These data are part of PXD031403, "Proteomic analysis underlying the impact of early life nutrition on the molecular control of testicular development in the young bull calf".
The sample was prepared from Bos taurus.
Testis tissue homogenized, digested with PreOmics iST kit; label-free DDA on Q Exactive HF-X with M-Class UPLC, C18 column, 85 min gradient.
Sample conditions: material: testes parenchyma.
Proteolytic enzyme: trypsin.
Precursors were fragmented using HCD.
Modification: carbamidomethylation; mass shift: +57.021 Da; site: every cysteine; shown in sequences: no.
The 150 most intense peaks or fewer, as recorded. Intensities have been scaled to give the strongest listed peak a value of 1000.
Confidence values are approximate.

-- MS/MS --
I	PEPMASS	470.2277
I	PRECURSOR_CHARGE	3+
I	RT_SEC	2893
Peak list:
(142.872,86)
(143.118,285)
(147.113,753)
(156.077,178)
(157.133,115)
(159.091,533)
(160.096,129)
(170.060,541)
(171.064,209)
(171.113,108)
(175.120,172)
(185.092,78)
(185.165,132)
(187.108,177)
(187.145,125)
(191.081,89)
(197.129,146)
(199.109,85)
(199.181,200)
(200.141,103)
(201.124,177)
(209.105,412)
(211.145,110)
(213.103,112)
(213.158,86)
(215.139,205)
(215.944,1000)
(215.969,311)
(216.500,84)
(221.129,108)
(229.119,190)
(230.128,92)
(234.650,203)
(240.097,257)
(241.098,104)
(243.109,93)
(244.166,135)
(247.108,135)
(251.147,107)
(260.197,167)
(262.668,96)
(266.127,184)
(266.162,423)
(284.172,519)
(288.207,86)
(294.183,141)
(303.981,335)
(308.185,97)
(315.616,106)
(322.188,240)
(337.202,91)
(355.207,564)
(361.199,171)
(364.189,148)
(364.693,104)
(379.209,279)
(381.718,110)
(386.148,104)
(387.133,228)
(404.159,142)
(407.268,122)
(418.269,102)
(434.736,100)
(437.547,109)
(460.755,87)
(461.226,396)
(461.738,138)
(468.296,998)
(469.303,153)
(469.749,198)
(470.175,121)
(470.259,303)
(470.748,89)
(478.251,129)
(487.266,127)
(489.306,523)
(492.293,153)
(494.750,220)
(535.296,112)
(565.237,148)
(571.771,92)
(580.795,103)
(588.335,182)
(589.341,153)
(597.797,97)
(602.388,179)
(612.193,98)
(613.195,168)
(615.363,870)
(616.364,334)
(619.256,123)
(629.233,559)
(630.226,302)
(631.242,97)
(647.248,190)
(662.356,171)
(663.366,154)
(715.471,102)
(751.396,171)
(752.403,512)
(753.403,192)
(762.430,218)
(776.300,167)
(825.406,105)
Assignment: QQM(+15.99)QDFFLAHK
Confidence: 99%
Elemental formula: C63H93N17O18S
Theoretical neutral mass: 1407.6605 Da
Precursor mass error: +0.5 ppm
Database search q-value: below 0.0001
From protein: Serrate RNA effector molecule homolog (SRRT, A4IFB1)
Residues whose order the peaks leave open: Q1-M3, Q4-D5
What each peak is: 147.113 (y1), 234.650 (y4++), 240.097 (b2-NH3), 241.098 (b2-NH3 M+1), 266.162 (y2-H2O), 284.172 (y2), 308.185 (y5++), 322.188 (int. LAH), 355.207 (y3), 381.718 (y6++), 386.148 (b3-H2O), 387.133 (b3-NH3), 404.159 (b3), 468.296 (y4), 469.303 (y4 M+1), 494.750 (y8-NH3++), 615.363 (y5), 616.364 (y5 M+1), 629.233 (b5-H2O), 630.226 (b5-NH3), 647.248 (b5), 762.430 (y6), 776.300 (b6-H2O)